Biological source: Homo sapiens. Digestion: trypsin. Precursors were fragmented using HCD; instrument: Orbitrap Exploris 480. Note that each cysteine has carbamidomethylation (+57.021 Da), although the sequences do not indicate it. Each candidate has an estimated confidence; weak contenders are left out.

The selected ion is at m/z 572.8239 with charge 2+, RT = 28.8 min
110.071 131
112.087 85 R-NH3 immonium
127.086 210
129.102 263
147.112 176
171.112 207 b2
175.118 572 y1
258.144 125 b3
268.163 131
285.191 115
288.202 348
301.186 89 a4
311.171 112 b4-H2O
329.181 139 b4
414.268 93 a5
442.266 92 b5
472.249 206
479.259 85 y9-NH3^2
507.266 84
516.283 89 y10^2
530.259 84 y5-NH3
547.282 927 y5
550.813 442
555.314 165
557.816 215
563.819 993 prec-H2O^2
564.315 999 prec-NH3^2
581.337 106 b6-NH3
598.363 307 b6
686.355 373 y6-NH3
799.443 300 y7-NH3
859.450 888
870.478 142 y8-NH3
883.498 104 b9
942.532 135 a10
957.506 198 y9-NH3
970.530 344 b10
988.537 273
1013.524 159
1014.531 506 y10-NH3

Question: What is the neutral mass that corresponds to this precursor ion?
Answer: 1143.633 Da, which is the difference m/z − 1.00728 multiplied by 2.

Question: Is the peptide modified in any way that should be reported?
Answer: Modifications to report: none.

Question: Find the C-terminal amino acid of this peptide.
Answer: It is arginine (R).

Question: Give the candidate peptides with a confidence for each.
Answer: {"LGSALRPSTSR": "secure"}